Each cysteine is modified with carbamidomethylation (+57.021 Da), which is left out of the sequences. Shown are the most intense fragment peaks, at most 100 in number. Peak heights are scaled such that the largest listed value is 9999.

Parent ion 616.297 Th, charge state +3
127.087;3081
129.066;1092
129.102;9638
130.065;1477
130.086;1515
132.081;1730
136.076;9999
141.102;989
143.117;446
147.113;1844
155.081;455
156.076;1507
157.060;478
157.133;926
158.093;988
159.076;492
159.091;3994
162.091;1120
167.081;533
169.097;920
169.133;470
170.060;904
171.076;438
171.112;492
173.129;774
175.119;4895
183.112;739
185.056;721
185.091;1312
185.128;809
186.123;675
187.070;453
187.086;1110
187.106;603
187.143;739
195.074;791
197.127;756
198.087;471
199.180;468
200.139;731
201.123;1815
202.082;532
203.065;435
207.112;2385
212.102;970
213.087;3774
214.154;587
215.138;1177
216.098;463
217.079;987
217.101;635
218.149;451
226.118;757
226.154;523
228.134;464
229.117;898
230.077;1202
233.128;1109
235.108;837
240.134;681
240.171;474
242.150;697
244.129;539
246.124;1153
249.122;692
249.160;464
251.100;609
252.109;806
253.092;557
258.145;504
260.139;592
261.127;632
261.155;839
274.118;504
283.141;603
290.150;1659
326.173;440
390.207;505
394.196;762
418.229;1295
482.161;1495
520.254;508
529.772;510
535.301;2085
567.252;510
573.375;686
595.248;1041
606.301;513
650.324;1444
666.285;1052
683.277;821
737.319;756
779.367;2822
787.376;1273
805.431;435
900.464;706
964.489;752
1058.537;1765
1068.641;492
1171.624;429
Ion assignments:
y1	175.119
y4	535.301
y5	650.324
y6	787.376
y6(2+)	394.196
y7	900.464
y9	1058.537
y9(2+)	529.772
y10	1171.624
b2	235.108
y1-NH3	158.093
b2-H2O	217.101
a2	207.112
Peptide call: FSDNPDIGTLHDNFVR
Confidence in the match: almost certain, 99%
Formula: C81H119N23O27
Monoisotopic mass: 1845.8646 Da
Share of listed intensity explained: 16%

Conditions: For digestion, trypsin was used. The spectra were recorded with HCD fragmentation.